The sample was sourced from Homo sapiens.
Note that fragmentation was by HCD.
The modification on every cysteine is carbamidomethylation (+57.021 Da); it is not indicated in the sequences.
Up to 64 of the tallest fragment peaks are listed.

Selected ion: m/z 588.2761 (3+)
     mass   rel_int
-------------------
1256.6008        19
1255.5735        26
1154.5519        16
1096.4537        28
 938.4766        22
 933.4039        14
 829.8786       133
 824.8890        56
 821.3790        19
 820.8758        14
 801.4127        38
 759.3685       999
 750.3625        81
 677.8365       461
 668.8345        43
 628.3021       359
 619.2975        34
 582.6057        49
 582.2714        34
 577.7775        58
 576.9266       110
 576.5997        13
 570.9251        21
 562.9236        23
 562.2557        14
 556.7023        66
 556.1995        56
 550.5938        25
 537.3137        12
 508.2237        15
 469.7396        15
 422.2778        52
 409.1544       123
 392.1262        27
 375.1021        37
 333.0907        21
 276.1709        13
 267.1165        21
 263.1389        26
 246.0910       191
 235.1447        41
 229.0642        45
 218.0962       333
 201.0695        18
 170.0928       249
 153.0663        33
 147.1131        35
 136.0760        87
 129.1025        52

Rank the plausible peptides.
NMYVTSEHTYDFKK (confident)

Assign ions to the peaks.
759.3685,y12^2
677.8365,y11^2
628.3021,y10^2
218.0962,a2
246.0910,b2
409.1544,b3
136.0760,immonium Y
750.3625,y12-H2O^2
577.7775,y9^2
824.8890,y13^2
129.1025,y1-H2O
422.2778,y3
582.6057,p-NH3^3
229.0642,b2-NH3
668.8345,y11-H2O^2
235.1447,internal YV-CO
801.4127,y6
147.1131,y1
619.2975,y10-H2O^2
582.2714,p-H2O^3
392.1262,b3-NH3
263.1389,internal YV
938.4766,y7
1154.5519,y9
508.2237,b4
469.7396,y7^2
276.1709,internal FK

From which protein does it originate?
Ribonucleoside-diphosphate reductase large subunit (RRM1, P23921), residues 452 to 465.

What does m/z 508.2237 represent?
The m/z 508.2237 peak is b4, meaning the first 4 residues (NMYV), charge 1+.

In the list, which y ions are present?
y1, y3, y6, y7, y9, y10, y11, y12 and y13.

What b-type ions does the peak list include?
b2, b3 and b4.